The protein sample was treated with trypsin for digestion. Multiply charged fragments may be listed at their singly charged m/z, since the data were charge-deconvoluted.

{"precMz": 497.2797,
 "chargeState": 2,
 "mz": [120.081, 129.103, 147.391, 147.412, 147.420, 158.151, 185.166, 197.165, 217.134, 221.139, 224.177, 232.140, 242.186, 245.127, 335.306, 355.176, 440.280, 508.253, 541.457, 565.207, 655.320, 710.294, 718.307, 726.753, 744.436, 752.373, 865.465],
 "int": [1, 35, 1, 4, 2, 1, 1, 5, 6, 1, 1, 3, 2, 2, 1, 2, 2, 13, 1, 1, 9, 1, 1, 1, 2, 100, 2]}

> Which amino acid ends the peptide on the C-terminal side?
Residue: arginine (R).

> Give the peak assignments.
232.14 is y2 +GR, 508.25 is y4 +FE, 655.32 is y5 +F, 752.37 is y6 +P, 865.47 is y7 +I, 242.19 is b2 +KI, 224.18 is b2-18, 217.13 is int. PF-28, 245.13 is int. PF, 120.08 is immonium F

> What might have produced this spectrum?
KIPFFEGR
ID confidence: 0.99